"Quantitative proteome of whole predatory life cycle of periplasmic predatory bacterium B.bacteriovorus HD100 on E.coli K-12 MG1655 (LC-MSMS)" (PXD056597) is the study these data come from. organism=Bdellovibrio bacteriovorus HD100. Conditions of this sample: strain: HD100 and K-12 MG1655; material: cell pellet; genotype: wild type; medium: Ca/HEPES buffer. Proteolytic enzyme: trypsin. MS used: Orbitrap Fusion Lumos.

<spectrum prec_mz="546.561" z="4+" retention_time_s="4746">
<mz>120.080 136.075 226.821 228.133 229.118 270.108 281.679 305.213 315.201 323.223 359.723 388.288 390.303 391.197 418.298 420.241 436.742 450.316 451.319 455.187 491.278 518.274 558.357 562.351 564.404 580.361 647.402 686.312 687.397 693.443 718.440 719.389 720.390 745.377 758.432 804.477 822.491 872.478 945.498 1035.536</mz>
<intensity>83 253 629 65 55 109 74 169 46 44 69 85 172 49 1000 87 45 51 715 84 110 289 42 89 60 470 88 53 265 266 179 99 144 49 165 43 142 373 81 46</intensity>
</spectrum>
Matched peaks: [(451.319, "y1"), (580.361, "y2"), (693.443, "y3"), (822.491, "y4"), (418.298, "b1"), (687.397, "b4"), (758.432, "b5"), (872.478, "b6"), (1035.536, "b7"), (562.351, "y2-H2O"), (281.679, "y2-H2O++"), (804.477, "y4-H2O"), (390.303, "a1"), (228.133, "int(LN)"), (229.118, "int(VE)"), (270.108, "int(PGD)"), (391.197, "int(NYL)"), (455.187, "int(PGDAN)"), (136.075, "Imm-Y"), (305.213, "intact tag")]
Best hit: (tmtpro)-IPGDANYLNVELEK(tmtpro)
How sure: very strong, 99%
Monoisotopic mass: 2182.2131 Da
Source protein: succinate dehydrogenase (sdhA, Q6MRQ0)
Residues: 544-557
Observed mass: 2182.215 Da
Residues whose order the peaks leave open: P2-D4, L8-V10